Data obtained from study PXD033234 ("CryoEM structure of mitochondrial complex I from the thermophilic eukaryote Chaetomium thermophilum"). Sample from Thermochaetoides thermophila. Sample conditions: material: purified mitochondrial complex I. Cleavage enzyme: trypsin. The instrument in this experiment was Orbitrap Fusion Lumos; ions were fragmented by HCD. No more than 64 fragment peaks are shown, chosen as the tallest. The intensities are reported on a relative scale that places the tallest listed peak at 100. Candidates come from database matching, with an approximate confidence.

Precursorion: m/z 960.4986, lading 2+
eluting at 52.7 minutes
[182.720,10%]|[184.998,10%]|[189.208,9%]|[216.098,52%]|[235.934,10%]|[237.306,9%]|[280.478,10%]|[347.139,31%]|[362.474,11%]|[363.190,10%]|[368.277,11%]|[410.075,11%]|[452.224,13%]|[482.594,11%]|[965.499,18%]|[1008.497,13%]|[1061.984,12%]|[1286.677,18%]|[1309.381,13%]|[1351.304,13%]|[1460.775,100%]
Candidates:
1. SQMIPGLLDSVLVDYNR - high
PTMs: none | Mass error: +0.2 ppm | Explained intensity: 54% | Bonds covered: 5 of 16 | Organism: Chaetomium thermophilum | Residues whose order the peaks leave open: S1-Q2, P5-D9, S10-D14, Y15-R17
Assigned peaks:
mz,ion
452.224,y3
965.499,y8
1460.775,y13
216.098,b2
347.139,b3